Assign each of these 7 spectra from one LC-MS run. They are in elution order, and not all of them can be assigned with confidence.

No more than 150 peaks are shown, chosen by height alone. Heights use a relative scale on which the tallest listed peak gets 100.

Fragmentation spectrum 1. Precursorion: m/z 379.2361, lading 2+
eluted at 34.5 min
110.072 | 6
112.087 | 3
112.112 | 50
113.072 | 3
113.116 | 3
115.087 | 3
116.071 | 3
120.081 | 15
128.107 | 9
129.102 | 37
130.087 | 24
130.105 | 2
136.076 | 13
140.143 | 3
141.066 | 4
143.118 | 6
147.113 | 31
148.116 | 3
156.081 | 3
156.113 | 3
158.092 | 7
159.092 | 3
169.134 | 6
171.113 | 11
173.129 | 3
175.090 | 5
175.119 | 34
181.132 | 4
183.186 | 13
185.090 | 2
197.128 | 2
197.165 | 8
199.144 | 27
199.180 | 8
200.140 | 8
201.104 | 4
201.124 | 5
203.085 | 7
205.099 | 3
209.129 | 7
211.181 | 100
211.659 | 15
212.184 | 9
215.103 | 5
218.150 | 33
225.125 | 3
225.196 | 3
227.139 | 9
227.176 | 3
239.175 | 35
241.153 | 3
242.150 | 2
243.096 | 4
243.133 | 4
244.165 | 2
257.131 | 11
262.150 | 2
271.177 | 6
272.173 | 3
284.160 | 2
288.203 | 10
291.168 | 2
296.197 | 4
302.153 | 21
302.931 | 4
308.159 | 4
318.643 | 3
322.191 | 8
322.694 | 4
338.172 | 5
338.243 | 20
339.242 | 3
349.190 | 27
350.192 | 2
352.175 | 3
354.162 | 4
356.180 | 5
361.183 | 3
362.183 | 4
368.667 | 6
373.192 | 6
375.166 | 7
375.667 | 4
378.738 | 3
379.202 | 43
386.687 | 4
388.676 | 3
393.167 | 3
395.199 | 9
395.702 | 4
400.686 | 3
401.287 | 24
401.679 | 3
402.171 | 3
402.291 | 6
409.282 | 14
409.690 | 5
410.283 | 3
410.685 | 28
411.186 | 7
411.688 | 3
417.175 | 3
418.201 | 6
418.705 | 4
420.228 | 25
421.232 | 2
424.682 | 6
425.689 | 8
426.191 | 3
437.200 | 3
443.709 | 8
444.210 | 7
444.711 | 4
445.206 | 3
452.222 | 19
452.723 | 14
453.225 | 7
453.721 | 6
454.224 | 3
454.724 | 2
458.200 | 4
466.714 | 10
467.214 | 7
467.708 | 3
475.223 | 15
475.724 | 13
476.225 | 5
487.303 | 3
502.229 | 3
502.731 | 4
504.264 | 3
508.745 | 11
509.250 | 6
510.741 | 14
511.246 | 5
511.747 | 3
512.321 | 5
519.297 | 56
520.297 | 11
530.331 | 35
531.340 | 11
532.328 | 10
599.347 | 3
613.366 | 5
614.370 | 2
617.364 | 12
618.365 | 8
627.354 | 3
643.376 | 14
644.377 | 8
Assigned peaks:
ion	m/z
y1	147.113
y2	218.150
y3	349.190
y4	420.228
y5	519.297
b2	239.175
b3	338.243
b4	409.282
y1-H2O	129.102
y1-NH3	130.087
y2-H2O	200.140
y2-NH3	201.124
a1	112.112
a2	211.181
internal VAM	302.153
internal VAMA	373.192
a1 isotope	113.116
y1-H2O isotope	130.105
y1 isotope	148.116
a2 isotope	212.184
b3 isotope	339.242
y3 isotope	350.192
b4 isotope	410.283
y4 isotope	421.232
y5 isotope	520.297
Assignment: (+26)-IVVAMAK - highly likely, 85%
Backbone bonds with an ion: 5 of 6

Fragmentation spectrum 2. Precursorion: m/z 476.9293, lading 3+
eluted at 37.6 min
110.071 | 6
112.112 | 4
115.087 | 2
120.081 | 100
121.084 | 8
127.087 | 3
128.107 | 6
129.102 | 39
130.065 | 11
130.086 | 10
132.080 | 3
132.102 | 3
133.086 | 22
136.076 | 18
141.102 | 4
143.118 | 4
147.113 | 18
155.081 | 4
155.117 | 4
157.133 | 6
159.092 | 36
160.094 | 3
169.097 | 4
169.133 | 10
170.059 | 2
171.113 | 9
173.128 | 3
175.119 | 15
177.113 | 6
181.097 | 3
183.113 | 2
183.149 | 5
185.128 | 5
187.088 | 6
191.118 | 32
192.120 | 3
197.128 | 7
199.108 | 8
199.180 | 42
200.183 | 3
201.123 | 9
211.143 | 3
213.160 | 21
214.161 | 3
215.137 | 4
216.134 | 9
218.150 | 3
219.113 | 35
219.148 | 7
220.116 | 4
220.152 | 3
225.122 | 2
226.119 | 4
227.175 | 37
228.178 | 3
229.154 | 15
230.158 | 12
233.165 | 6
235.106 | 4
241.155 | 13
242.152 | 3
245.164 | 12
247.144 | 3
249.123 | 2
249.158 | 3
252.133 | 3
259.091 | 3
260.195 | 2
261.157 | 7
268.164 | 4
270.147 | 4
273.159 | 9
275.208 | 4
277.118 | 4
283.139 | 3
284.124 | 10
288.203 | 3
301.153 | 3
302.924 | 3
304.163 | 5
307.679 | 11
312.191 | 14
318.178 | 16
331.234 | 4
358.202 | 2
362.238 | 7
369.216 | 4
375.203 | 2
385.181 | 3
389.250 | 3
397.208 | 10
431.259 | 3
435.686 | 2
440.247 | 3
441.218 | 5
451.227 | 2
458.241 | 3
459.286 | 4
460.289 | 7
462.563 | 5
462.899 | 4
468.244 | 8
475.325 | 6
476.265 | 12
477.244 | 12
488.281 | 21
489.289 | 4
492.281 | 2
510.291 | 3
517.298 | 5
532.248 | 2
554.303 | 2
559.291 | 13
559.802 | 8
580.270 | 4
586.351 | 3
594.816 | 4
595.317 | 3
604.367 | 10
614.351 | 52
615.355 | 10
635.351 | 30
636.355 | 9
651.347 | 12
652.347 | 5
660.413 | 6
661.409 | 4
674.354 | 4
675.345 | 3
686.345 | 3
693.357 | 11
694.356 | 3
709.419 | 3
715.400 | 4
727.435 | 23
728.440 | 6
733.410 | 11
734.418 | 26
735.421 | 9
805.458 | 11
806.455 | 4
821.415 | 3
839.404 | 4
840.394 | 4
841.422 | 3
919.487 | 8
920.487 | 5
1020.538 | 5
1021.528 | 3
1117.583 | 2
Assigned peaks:
ion	m/z
y1	147.113
y2	275.208
y3	362.238
y4	475.325
y5	604.367
y6	733.410
y7	919.487
y8	1020.538
y9	1117.583
y9^2	559.291
y10^2	594.816
b2	241.155
b3	312.191
b5	510.291
y1-H2O	129.102
y1-NH3	130.086
y5-H2O	586.351
y6-H2O	715.400
y6-H2O^2	358.202
b5-H2O	492.281
a2	213.160
Imm-W	159.092
Imm-W isotope	160.094
a2 isotope	214.161
y10^2 isotope	595.317
y7 isotope	920.487
Assignment: (+26)-TLAPTWEELSKK - more likely than not, 65%

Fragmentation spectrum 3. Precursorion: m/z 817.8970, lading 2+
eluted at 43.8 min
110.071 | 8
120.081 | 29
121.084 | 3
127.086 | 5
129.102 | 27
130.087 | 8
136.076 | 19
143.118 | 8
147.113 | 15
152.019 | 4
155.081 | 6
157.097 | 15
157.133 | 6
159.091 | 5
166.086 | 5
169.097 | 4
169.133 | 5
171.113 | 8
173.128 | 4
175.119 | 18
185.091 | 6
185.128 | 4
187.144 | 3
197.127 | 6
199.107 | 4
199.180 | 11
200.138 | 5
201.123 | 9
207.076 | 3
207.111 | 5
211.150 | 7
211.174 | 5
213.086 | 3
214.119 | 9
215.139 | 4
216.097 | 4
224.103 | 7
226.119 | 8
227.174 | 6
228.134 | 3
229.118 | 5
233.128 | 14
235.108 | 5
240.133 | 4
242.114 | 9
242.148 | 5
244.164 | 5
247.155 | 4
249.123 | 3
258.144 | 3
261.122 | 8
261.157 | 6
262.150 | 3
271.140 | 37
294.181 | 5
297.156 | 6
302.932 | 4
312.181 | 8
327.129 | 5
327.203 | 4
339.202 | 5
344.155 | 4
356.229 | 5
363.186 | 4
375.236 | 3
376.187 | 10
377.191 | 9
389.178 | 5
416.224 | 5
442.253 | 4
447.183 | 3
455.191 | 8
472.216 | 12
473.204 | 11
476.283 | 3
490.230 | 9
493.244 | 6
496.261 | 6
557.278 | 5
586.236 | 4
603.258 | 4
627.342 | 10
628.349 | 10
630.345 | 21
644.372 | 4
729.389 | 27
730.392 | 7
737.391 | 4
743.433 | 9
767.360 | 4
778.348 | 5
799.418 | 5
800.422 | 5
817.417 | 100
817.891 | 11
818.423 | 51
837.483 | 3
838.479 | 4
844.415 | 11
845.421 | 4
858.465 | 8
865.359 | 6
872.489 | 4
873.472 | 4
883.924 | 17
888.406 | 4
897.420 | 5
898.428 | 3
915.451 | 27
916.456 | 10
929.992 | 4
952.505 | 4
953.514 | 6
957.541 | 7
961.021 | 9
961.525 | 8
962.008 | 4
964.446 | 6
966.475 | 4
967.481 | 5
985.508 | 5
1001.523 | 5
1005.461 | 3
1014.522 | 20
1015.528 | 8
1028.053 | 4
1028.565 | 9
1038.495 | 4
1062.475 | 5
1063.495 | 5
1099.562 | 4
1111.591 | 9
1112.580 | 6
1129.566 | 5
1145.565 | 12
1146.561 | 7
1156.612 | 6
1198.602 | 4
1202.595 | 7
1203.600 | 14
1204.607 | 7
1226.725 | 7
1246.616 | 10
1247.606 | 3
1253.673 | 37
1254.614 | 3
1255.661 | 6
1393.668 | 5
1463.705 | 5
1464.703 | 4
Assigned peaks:
ion	m/z
y1	175.119
y6	729.389
y7	844.415
y8	915.451
y9	1014.522
y10	1145.565
y11	1246.616
y12	1393.668
b1	155.081
b2	242.114
b3	389.178
b4	490.230
b2-H2O	224.103
b4-H2O	472.216
b4-NH3	473.204
b5-H2O	603.258
a1	127.086
a2	214.119
precursor^2	817.891
Imm-F	120.081
Imm-F isotope	121.084
y6 isotope	730.392
y7 isotope	845.421
y8 isotope	916.456
y9 isotope	1015.528
y10 isotope	1146.561
Assignment: (+26)-QSFTMVADTPENLR - highly likely, 90%
Backbone bonds with an ion: 9 of 13

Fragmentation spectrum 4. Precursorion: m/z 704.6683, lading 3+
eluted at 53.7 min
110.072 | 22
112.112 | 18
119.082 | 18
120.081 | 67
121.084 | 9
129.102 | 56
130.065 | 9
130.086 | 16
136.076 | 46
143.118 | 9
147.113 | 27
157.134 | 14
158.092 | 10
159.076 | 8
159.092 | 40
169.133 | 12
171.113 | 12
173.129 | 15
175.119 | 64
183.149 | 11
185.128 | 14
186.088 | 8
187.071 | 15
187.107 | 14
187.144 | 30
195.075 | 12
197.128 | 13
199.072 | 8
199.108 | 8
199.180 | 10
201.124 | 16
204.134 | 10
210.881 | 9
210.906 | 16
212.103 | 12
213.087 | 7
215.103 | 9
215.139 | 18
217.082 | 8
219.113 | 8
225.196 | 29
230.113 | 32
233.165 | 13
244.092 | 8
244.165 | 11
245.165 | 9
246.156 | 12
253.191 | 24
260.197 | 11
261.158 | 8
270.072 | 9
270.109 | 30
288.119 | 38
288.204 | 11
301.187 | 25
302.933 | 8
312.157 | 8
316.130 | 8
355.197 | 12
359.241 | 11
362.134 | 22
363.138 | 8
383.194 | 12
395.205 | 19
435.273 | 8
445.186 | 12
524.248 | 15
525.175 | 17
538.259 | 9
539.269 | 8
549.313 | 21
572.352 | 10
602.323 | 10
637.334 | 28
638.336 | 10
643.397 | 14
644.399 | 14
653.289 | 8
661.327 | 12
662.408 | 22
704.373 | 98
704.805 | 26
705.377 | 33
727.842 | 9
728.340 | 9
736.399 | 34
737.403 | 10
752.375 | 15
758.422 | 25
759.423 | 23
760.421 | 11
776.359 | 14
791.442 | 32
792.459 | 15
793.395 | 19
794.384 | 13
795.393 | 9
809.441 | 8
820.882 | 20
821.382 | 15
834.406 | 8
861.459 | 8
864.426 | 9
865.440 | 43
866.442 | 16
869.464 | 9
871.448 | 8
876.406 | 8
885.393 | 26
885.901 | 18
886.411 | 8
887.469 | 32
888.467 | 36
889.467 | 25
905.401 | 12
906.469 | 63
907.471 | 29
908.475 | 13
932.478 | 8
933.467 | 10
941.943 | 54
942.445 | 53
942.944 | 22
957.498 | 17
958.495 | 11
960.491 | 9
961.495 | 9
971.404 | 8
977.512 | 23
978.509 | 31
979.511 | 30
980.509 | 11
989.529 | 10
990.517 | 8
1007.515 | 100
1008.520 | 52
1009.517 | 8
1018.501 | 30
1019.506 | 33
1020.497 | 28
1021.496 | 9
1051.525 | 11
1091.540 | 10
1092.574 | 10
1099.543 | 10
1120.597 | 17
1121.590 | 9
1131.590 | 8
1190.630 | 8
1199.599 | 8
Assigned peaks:
ion	m/z
y1	175.119
y5	661.327
y6	776.359
y7	905.401
y12^2	727.842
y13^2	820.882
y14^2	885.393
y15^2	941.943
b2	230.113
y1-NH3	158.092
y14-H2O^2	876.406
b2-H2O	212.103
b2-NH3	213.087
Imm-W	159.092
y12^2 isotope	728.340
y13^2 isotope	821.382
y14^2 isotope	885.901
y14^2 2nd isotope	886.411
y15^2 isotope	942.445
y15^2 2nd isotope	942.944
Assignment: TQLEWTEAILEDEQTQR, carrying a sodium ion in place of a proton (+21.982 Da) at an undetermined site - about even, 40%

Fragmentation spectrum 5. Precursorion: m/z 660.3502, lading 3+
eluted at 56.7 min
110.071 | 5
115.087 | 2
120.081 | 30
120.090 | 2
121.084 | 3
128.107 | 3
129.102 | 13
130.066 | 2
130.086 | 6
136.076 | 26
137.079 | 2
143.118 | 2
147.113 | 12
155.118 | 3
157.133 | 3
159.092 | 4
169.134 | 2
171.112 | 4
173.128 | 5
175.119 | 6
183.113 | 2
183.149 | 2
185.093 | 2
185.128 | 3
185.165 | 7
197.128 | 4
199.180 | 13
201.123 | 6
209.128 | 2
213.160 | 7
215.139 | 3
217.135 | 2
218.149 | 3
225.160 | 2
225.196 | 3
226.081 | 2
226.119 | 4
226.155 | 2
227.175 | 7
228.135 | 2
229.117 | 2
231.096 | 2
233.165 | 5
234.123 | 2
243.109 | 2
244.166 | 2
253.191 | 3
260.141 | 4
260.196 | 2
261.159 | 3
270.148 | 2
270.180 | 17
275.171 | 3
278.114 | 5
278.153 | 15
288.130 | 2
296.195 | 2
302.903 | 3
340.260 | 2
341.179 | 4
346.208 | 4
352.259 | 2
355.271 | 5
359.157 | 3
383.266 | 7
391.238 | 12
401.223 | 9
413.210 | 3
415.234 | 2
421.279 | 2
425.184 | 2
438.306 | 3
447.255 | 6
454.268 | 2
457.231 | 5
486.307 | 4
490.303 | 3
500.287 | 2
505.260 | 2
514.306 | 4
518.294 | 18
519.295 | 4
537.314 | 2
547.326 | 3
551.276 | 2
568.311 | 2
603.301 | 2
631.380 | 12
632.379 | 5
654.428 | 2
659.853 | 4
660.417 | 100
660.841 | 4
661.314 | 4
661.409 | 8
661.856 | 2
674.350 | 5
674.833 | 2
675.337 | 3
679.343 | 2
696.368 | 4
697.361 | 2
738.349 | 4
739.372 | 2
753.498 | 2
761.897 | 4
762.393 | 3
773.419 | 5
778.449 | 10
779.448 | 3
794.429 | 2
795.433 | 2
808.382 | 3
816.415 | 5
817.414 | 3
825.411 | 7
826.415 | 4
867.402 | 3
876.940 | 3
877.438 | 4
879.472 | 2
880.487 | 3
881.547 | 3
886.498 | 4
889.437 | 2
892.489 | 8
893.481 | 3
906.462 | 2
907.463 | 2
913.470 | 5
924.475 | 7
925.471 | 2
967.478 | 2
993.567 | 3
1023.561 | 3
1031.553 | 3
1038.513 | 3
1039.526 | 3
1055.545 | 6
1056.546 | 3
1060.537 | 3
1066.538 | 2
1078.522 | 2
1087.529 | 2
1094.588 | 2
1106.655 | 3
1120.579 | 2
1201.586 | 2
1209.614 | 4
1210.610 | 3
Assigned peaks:
ion	m/z
y1	147.113
y2	218.149
y3	275.171
y4	346.208
y5	447.255
y6	518.294
y7	631.380
y8	778.449
y9	892.489
y10	1055.545
y16^2	877.438
b2	226.155
b3	341.179
b4	454.268
b5	568.311
b6	696.368
b7	825.411
b7^2	413.210
b8	924.475
b9	1087.529
b10	1201.586
b11^2	674.833
y1-H2O	129.102
y1-NH3	130.086
y2-NH3	201.123
y6-H2O	500.287
y10-NH3	1038.513
y13-H2O^2	697.361
b2-NH3	209.128
b5-NH3	551.276
b6-NH3	679.343
b7-NH3	808.382
b8-H2O	906.462
b8-NH3	907.463
internal YNF	425.184
Imm-F	120.081
Imm-Y	136.076
Imm-F isotope	121.084
Imm-Y isotope	137.079
y6 isotope	519.295
y7 isotope	632.379
b11^2 isotope	675.337
y8 isotope	779.448
b7 isotope	826.415
b8 isotope	925.471
y10-NH3 isotope	1039.526
y10 isotope	1056.546
Assignment: (+26)-AKDINQEVYNFLATAGAK - highly likely, 85%
Backbone bonds with an ion: 16 of 17

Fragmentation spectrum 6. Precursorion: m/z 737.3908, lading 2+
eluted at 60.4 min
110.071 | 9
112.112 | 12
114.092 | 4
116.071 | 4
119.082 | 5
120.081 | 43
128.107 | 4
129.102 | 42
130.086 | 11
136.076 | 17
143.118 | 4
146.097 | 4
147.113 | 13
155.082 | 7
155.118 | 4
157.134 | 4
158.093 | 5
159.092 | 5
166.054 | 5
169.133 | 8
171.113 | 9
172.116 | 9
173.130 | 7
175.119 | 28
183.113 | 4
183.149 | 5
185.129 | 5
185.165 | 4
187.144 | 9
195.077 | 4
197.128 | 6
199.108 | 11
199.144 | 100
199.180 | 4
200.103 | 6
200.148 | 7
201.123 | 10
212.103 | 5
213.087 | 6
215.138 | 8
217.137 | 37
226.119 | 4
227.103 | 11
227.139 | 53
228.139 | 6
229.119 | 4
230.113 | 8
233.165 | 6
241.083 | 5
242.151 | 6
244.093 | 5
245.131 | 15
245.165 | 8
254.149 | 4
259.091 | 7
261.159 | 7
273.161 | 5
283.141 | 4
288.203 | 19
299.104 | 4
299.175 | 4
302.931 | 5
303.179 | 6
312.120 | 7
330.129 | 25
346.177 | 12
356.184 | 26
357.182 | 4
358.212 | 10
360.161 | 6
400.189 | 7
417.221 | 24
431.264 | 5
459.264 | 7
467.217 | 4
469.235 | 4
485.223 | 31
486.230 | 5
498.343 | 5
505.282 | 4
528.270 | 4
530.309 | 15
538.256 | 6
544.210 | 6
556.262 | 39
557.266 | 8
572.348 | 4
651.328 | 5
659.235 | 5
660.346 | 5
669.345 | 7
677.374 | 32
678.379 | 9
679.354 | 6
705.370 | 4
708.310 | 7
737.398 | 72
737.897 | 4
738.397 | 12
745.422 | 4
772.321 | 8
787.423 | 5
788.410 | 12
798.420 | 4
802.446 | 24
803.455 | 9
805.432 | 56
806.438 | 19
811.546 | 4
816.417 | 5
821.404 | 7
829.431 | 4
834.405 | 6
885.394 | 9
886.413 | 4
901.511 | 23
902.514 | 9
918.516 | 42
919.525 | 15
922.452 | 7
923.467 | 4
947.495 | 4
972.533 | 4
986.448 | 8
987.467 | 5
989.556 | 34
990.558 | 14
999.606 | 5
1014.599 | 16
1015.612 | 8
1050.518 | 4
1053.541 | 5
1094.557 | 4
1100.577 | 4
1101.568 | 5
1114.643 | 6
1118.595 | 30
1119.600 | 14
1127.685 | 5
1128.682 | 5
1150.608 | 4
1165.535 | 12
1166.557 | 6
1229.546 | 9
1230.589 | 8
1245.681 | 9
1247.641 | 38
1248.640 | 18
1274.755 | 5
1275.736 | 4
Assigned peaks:
ion	m/z
y1	175.119
y2	303.179
y3	417.221
y4	530.309
y5	677.374
y6	805.432
y7	918.516
y8	989.556
y9	1118.595
y10	1247.641
b2	227.139
b3	356.184
b4	485.223
b5	556.262
b6	669.345
y1-NH3	158.093
y5-NH3	660.346
y6-NH3	788.410
y8-NH3	972.533
y9-H2O	1100.577
y9-NH3	1101.568
b4-H2O	467.217
b5-H2O	538.256
a2	199.144
a5	528.270
internal AI-CO	157.134
internal AI	185.129
internal FI-CO	233.165
internal EE-H2O	241.083
internal IQ	242.151
internal EE	259.091
internal FI	261.159
internal EEA-H2O	312.120
internal EEA	330.129
Imm-F	120.081
a2 isotope	200.148
b4 isotope	486.230
b5 isotope	557.266
y5 isotope	678.379
y6 isotope	806.438
y7 isotope	919.525
y8 isotope	990.558
y9 isotope	1119.600
y10 isotope	1248.640
Assignment: (+26)-SLEEAIQFINQR - more likely than not, 80%

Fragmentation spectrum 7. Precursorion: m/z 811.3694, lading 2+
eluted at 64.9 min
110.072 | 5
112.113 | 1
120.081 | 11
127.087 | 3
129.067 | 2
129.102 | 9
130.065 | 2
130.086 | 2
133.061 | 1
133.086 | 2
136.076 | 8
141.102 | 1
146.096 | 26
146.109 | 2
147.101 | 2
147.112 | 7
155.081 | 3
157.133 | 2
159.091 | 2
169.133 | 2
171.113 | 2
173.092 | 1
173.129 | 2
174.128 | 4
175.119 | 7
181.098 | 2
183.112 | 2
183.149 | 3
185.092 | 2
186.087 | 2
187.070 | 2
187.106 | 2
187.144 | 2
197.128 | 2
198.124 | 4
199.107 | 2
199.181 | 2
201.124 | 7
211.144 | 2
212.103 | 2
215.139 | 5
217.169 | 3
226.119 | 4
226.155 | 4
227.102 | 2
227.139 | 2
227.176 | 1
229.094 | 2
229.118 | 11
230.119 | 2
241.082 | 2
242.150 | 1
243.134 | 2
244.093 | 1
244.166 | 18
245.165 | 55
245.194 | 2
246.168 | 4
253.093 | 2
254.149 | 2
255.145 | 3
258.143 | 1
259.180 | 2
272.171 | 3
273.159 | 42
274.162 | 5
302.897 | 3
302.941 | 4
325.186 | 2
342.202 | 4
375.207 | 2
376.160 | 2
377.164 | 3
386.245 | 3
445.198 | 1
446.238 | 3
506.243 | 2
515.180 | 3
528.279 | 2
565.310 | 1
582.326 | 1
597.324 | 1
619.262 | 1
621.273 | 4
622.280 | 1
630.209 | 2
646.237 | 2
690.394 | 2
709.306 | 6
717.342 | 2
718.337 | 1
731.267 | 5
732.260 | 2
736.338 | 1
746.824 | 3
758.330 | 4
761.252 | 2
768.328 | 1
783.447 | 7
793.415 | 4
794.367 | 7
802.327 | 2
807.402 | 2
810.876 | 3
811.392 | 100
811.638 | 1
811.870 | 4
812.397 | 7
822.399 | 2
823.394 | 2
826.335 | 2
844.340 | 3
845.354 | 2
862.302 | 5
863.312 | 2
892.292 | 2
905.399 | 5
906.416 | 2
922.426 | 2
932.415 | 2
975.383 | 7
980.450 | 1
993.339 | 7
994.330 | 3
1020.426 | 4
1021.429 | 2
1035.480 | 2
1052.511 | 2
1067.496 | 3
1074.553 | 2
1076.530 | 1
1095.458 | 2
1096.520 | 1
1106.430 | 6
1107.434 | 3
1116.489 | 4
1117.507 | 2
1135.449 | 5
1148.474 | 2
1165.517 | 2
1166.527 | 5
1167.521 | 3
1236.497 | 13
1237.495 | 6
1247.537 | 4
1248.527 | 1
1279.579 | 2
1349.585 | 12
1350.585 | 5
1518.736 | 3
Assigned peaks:
ion	m/z
y1	147.112
y2	244.166
y3	375.207
y4	506.243
y5	621.273
y6	758.330
y7	905.399
y8	1020.426
y9	1135.449
y10	1236.497
y11	1349.585
b2	273.159
b3	386.245
b6	717.342
b9	1116.489
b10	1247.537
y1-H2O	129.102
y1-NH3	130.086
y2-H2O	226.155
y2-NH3	227.139
a2	245.165
internal IT-CO	187.144
internal IT-H2O	197.128
internal IT	215.139
internal HD	253.093
Imm-H	110.072
Imm-F	120.081
a2 isotope	246.168
b2 isotope	274.162
y5 isotope	622.280
y8 isotope	1021.429
y10 isotope	1237.495
y11 isotope	1350.585
Assignment: (+26)-VFITDDFHDMMPK - more likely than not, 80%

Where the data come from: The biological source of the sample is Homo sapiens. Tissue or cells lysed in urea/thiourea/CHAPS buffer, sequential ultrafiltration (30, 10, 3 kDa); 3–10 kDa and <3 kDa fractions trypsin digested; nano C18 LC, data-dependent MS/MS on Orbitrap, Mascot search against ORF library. Conditions of this sample: extract: 3-10 kDa ultrafiltration fraction. The digestion used trypsin. The fragmentation method was HCD, and the measurements were made on Orbitrap Fusion Lumos.